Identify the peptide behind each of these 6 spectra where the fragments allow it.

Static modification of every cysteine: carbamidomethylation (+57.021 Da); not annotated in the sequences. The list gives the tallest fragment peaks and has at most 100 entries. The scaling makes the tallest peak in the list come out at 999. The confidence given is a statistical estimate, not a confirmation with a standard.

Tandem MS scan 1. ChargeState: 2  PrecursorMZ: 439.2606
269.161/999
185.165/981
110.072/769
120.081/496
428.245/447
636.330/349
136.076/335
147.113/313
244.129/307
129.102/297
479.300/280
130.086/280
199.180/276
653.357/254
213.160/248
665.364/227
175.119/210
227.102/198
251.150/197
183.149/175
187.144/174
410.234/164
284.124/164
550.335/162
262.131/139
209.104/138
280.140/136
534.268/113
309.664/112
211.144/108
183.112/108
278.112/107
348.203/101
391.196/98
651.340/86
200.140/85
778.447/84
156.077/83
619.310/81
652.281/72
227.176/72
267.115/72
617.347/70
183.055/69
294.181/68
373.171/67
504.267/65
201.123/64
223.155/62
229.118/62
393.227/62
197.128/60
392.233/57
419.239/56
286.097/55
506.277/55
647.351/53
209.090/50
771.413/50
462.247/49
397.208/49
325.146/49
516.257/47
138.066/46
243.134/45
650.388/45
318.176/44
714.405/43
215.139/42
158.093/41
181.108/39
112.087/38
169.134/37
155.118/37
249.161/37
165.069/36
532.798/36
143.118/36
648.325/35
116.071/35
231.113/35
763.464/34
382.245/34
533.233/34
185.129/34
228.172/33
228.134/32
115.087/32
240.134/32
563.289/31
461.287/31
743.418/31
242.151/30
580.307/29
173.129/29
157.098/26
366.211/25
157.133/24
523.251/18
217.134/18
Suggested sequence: VLDAPIHL, probability 99%
PTMs: none
Explained intensity: 35%
Termini: one end was not made by the enzyme
Matched peaks: 110.072 imm. H, 185.165 a2, 213.160 b2, 251.150 y2-H2O, 269.161 y2, 284.124 int DAP, 348.203 int PIH, 382.245 y3, 397.208 int LDAP, 419.239 int APIH, 461.287 y4-H2O, 479.300 y4, 550.335 y5, 647.351 y6-H2O, 665.364 y6, 778.447 y7

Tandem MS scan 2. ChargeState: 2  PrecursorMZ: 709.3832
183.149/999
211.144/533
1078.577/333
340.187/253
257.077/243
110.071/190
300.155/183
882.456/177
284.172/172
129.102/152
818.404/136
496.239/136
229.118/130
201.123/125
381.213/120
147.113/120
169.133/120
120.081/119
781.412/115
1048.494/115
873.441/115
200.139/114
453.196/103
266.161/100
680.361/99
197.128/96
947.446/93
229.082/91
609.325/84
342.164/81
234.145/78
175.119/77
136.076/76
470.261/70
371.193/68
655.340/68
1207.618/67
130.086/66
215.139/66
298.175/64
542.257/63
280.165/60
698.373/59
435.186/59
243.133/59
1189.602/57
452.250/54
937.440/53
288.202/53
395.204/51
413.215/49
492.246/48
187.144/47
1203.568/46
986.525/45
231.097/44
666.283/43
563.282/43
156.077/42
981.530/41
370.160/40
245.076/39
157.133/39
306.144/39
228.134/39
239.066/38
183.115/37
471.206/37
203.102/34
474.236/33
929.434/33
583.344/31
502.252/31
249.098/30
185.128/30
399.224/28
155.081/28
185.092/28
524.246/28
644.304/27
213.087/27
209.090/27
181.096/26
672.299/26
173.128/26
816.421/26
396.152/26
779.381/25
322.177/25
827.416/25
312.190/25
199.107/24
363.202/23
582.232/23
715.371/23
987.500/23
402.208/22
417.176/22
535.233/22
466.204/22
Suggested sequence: PIEPVTTAIDFSK, probability 99%
PTMs: none
Explained intensity: 58%
Matched peaks: 120.081 imm. F, 129.102 y1-H2O, 130.086 y1-NH3, 147.113 y1, 157.133 int AI-CO, 169.133 int PV-CO, 173.128 int VT-CO, 183.149 a2, 185.092 int TT-H2O, 185.128 int AI, 197.128 int PV, 201.123 int VT, 203.102 int TT, 211.144 b2, 215.139 int IE-CO, 229.118 int ID, 234.145 y2, 243.133 int IE, 280.165 int PVT-H2O, 298.175 int PVT, 300.155 int AID, 312.190 a3, 322.177 b3-H2O, 340.187 b3, 363.202 y3-H2O, 381.213 y3, 399.224 int PVTT, 470.261 int PVTTA, 496.239 y4, 583.344 int PVTTAI, 609.325 y5, 680.361 y6, 781.412 y7, 882.456 y8, 981.530 y9, 1078.577 y10, 1189.602 y11-H2O, 1207.618 y11

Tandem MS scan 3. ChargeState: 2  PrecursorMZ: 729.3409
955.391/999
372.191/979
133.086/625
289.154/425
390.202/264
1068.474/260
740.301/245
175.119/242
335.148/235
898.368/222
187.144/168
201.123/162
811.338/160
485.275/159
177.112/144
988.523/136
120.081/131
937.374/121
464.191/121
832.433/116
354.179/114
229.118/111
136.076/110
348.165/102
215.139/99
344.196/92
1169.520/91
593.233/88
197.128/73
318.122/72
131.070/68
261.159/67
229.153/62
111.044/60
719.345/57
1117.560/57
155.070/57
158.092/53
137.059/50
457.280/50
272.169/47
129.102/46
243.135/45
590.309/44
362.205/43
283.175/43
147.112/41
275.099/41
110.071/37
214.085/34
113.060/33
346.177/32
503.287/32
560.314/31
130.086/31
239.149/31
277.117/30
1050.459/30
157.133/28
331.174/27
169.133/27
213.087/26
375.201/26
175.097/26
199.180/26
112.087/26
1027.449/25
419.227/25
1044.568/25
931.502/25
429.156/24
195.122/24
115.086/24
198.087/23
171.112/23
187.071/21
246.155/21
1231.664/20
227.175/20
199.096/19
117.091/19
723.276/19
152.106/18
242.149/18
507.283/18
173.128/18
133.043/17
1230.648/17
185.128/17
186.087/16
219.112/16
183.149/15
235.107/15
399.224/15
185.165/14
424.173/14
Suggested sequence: (+27.99)-FLTLGSAFEECR, probability 85%
PTMs: formylation on the N-terminus
Explained intensity: 62%
Matched peaks: 112.087 imm. R-NH3, 120.081 imm. F, 133.043 imm. C(cam), 158.092 y1-NH3, 171.112 int LG, 175.119 y1, 187.144 int LT-CO, 197.128 int LT-H2O, 215.139 int LT, 219.112 int AF, 261.159 a2, 277.117 int FE, 289.154 b2, 318.122 y2-NH3, 335.148 y2, 362.205 a3, 372.191 b3-H2O, 390.202 b3, 464.191 y3, 485.275 b4-H2O, 503.287 b4, 593.233 y4, 723.276 y5-NH3, 740.301 y5, 811.338 y6, 898.368 y7, 937.374 y8-H2O, 955.391 y8, 1050.459 y9-H2O, 1068.474 y9, 1169.520 y10

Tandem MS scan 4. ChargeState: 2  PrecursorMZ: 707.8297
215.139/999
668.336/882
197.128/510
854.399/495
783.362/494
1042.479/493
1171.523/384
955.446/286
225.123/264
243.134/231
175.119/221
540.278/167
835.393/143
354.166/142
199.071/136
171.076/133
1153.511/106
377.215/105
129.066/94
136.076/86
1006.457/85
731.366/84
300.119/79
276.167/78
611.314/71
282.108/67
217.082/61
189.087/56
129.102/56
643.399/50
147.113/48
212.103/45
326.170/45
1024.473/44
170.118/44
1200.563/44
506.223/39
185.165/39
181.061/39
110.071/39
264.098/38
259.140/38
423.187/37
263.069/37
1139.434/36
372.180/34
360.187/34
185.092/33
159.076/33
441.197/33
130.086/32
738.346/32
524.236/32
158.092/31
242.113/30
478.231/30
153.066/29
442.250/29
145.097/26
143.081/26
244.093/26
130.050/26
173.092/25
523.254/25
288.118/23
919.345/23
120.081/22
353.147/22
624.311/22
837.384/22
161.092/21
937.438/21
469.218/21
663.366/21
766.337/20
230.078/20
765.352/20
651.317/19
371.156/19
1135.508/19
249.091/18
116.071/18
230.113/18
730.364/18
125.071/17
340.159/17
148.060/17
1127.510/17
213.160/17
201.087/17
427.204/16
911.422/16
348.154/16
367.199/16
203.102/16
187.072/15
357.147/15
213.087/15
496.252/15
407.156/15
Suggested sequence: EIESTADGAYTTR isolated at M+1, probability 99%
PTMs: none
Explained intensity: 74%
Matched peaks: 129.066 int GA, 136.076 imm. Y, 145.097 int TA-CO, 158.092 y1-NH3, 159.076 int AD-CO, 161.092 int ST-CO, 171.076 int ST-H2O, 173.092 int TA, 175.119 y1, 185.092 int TT-H2O, 187.072 int AD, 189.087 int ST, 199.071 int ES-H2O, 203.102 int TT, 215.139 a2, 217.082 int ES, 225.123 b2-H2O, 243.134 b2, 244.093 int ADG, 259.140 y2-NH3, 276.167 y2, 288.118 int TAD, 354.166 b3-H2O, 360.187 y3-NH3, 372.180 b3, 377.215 y3, 407.156 int DGAY, 441.197 b4-H2O, 469.218 y9-H2O++, 478.231 y9++, 523.254 y4-NH3, 540.278 y4, 611.314 y5, 668.336 y6, 765.352 y7-H2O, 766.337 y7-NH3, 783.362 y7, 854.399 y8, 937.438 y9-H2O, 955.446 y9, 1024.473 y10-H2O, 1042.479 y10, 1153.511 y11-H2O, 1171.523 y11

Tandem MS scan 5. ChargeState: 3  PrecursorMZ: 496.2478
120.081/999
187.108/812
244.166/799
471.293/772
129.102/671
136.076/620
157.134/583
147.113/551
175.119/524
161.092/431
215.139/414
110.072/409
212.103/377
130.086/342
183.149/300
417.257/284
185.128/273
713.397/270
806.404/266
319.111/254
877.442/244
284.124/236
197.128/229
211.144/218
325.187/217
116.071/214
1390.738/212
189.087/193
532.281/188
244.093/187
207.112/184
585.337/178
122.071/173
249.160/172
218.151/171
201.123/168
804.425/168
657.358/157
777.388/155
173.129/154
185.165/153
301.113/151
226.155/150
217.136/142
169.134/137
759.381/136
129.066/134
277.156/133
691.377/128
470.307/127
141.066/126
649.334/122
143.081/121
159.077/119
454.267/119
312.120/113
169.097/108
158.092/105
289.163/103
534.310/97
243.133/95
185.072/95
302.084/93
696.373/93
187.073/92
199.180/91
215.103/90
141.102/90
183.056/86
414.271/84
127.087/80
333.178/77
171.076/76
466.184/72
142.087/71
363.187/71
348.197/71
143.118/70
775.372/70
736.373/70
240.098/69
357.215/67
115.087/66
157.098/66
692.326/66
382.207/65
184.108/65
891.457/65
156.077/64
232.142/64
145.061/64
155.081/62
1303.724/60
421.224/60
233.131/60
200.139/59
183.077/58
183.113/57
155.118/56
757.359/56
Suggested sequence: ELPLMQQDN(+0.98)NRK, probability 50%
Matched peaks: 129.102 y1-H2O, 130.086 y1-NH3, 147.113 y1, 215.139 a2, 243.133 b2, 417.257 y3, 532.281 y4, 757.359 y6-H2O, 775.372 y6

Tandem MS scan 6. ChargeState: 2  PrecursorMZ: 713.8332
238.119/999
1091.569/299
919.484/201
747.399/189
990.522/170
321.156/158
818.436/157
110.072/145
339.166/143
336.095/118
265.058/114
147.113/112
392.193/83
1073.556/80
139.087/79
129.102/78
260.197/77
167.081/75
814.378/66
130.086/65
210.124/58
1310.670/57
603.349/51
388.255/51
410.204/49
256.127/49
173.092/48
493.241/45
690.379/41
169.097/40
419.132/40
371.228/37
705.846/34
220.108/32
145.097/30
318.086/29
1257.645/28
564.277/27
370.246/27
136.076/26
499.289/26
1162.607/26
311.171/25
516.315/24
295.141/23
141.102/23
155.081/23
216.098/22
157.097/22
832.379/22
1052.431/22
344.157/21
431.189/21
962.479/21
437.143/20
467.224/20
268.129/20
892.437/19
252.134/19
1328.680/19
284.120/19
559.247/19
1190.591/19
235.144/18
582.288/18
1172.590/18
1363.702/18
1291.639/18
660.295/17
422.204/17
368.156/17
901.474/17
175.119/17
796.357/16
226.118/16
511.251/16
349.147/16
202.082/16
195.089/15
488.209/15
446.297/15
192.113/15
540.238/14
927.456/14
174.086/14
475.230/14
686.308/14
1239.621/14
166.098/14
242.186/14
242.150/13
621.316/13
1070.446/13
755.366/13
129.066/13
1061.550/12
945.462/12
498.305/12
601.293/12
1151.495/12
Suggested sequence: S(+79.97)PATATAGSSQQIK, probability 90%
PTMs: phosphorylation on S1
Explained intensity: 69%
Matched peaks: 129.066 int AG, 129.102 y1-H2O, 130.086 y1-NH3, 141.102 int PA-CO, 145.097 int AT-CO, 147.113 y1, 155.081 int AT-H2O, 167.081 b2-H3PO4, 169.097 int PA, 173.092 int AT, 216.098 int SQ, 238.119 b3-H3PO4, 242.150 int QI, 242.186 y2-H2O, 260.197 y2, 265.058 b2, 318.086 b3-H2O, 336.095 b3, 339.166 b4-H3PO4, 344.157 int SQQ, 370.246 y3-H2O, 371.228 y3-NH3, 388.255 y3, 410.204 b5-H3PO4, 419.132 b4-H2O, 431.189 int SSQQ, 437.143 b4, 498.305 y4-H2O, 499.289 y4-NH3, 511.251 b6-H3PO4, 516.315 y4, 582.288 b7-H3PO4, 603.349 y5, 690.379 y6, 747.399 y7, 818.436 y8, 901.474 y9-H2O, 919.484 y9, 990.522 y10, 1073.556 y11-H2O, 1091.569 y11, 1162.607 y12

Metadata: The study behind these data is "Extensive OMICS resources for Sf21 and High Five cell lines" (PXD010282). Organisms in this study: Spodoptera frugiperda and Trichoplusia ni. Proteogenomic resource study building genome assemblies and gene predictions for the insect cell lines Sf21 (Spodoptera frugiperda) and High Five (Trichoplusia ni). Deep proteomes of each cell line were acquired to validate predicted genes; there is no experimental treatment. Protein digestion was performed with trypsin. Where isotope peaks gave a fragment's charge, it was converted to its singly charged m/z.